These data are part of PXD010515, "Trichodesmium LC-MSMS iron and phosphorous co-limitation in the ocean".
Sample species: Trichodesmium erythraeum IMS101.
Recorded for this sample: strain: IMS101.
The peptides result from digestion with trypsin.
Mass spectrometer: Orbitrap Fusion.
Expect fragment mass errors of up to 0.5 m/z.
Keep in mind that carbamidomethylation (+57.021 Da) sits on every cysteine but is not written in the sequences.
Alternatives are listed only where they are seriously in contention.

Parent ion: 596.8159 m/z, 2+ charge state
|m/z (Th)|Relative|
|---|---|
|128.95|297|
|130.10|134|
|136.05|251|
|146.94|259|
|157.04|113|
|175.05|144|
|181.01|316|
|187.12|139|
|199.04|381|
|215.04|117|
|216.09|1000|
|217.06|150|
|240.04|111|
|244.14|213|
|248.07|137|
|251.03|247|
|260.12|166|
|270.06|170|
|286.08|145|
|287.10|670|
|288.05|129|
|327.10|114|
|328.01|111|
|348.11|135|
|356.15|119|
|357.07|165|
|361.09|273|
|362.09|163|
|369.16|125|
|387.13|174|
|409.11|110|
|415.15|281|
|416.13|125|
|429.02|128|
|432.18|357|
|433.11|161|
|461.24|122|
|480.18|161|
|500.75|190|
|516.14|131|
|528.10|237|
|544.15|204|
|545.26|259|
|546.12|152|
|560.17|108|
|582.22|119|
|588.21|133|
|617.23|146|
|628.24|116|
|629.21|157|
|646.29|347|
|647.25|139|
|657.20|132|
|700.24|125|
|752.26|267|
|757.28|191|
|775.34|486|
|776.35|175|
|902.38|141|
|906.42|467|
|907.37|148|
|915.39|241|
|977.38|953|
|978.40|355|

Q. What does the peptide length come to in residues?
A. Peptide length = 11 residues.

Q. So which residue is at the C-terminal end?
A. Lysine, symbol K.

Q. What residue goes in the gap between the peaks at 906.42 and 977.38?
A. The peaks are 70.96 apart, matching alanine (A) with residue mass 71.04.

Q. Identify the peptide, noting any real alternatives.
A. SQAMETLATLK (99%)

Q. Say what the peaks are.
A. 146.94 = y1, 260.12 = y2, 361.09 = y3, 432.18 = y4, 545.26 = y5, 646.29 = y6, 775.34 = y7, 906.42 = y8, 977.38 = y9, 216.09 = b2, 287.10 = b3, 128.95 = y1-H2O, 415.15 = y4-NH3, 199.04 = b2-NH3, 270.06 = b3-NH3, 915.39 = b9-H2O, 647.25 = y6 M+1, 776.35 = y7 M+1, 907.37 = y8 M+1, 978.40 = y9 M+1

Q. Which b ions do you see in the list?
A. b2 and b3.

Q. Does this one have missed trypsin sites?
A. No missed cleavages.